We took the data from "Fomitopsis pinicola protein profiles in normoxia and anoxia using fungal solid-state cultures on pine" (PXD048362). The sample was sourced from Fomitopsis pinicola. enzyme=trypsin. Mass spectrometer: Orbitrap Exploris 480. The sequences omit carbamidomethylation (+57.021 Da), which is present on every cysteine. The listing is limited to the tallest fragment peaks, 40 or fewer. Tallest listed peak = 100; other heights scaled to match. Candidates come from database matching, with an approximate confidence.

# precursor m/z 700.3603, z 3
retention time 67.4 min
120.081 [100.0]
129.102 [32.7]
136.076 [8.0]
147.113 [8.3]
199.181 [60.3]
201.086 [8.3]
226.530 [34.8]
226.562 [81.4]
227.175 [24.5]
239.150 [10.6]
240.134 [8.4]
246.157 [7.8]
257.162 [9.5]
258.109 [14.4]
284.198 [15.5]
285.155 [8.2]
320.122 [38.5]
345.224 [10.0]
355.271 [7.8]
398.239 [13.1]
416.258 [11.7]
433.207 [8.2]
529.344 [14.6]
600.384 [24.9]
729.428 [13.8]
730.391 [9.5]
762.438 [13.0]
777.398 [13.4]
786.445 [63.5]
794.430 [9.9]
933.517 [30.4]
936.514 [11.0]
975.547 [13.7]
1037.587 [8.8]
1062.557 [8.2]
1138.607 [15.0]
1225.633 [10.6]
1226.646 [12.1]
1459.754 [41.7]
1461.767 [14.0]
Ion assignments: 120.081 F immonium, 129.102 y1-H2O, 136.076 Y immonium, 147.113 y1, 258.109 int GAE, 284.198 int LLG, 320.122 b3, 433.207 b4, 762.438 y7, 777.398 y15++, 975.547 y9, 1138.607 y10, 1225.633 y11, 1226.646 y11 iso1
Top hit: DGFLLGAEASYNVTEGKVTK
Posterior probability: 90%
Chemical formula: C93H147N23O32 | Calculated monoisotopic mass: 2098.0582 Da | Precursor error: +0.4 ppm | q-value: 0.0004 | Neutral mass: 2098.059 Da | Order taken from the database: D1-F3, G6-A9, N12-V13, T14-T19